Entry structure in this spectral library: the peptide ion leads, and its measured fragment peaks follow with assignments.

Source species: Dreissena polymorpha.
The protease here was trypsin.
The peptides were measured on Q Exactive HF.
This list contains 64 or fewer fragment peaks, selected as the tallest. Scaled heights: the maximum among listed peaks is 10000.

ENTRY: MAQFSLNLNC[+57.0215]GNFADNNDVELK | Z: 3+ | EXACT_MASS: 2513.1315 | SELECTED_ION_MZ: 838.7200
1017.483 [10000] <y9>
946.446 [8418] <y8>
331.143 [6509] <b3>
371.230 [4746] <y3-H2O>
1164.552 [4741] <y10>
260.197 [3999] <y2>
389.239 [3877] <y3>
831.423 [3389] <y7>
779.352 [3164]
228.134 [3154] <int. LN>
175.089 [3096] <a2>
488.306 [2878] <y4>
332.103 [2615] <int. NC[+57.0215]G>
203.085 [2218] <b2>
1335.616 [2184] <y12>
187.145 [2146]
929.430 [2123] <y8-NH3>
603.334 [1855] <y5>
215.139 [1818]
1441.787 [1818]
792.367 [1700] <b7>
201.123 [1655] <int. SL>
275.080 [1582] <int. NC[+57.0215]>
200.103 [1576] <int. AQ>
277.118 [1527]
315.166 [1525] <int. SLN>
249.124 [1417]
717.373 [1415] <y6>
905.449 [1392] <b8>
565.240 [1313] <b5>
385.191 [1263]
221.128 [1260]
478.210 [1260] <b4>
530.190 [1193]
183.113 [1191] <int. SL-H2O>
276.135 [1168] <int. QF>
660.314 [1160] <b6-H2O>
1000.467 [1127] <y9-NH3>
191.118 [1122]
274.120 [1117]
200.139 [1107] <int. LN-CO>
462.233 [1058] <int. FSLN>
907.448 [1052]
344.119 [1038] <int. DNN>
775.331 [1026] <b7-NH3>
459.146 [1021] <int. DNND>
1019.512 [900] <b9>
1318.597 [670] <y12-NH3>
248.140 [668] <int. QF-CO>
1278.591 [662] <y11>
593.214 [647]
314.153 [646]
686.341 [641]
355.199 [638]
611.229 [629]
446.145 [618] <int. NC[+57.0215]GN>
197.129 [606]
758.300 [601]
262.119 [587] <int. NF>
459.221 [573]
999.483 [571] <y9-H2O>
347.172 [568] <int. AQF>
218.059 [565] <int. C[+57.0215]G>
682.346 [555]
Confidence: 99%

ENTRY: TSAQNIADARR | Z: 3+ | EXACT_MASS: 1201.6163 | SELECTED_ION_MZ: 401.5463
129.102 [10000]
86.097 [6084] <immonium L/I>
84.081 [4492]
175.119 [4094] <y1>
573.336 [3999]
418.996 [2610]
161.091 [2363] <a2>
507.775 [2272] <y9 2+>
201.632 [2234] <y3 2+>
189.087 [2135] <b2>
171.077 [1642] <b2-H2O>
617.373 [1636]
116.071 [1616]
551.292 [1592] <y10 2+>
102.055 [1530]
84.045 [1505] <immonium Q-NH3>
159.077 [1306]
463.746 [1288] <y8-NH3 2+>
833.444 [1282]
571.299 [1278] <y5-NH3>
157.134 [1221]
458.309 [1198]
351.216 [1168]
101.072 [1021] <immonium Q>
214.125 [718]
131.082 [669]
147.113 [666]
120.081 [632]
200.103 [622]
217.082 [618]
136.076 [609]
187.072 [604]
112.087 [593] <immonium R-NH3>
214.148 [563]
588.322 [545] <y5>
385.233 [541] <y3-NH3>
408.224 [522] <y7 2+>
143.082 [495]
463.250 [489] <y8-H2O 2+>
110.072 [486]
98.060 [442]
314.146 [436] <int. AQN>
472.255 [430] <y8 2+>
129.113 [409] <immonium R>
300.153 [409] <int. IAD>
798.419 [409] <y7-NH3>
641.338 [406]
294.665 [384] <y5 2+>
200.140 [381]
173.129 [368]
454.737 [366]
141.066 [364]
199.070 [356]
1144.250 [354]
225.098 [348]
259.144 [348] <y4 2+>
342.712 [335]
193.096 [316]
Confidence: 99%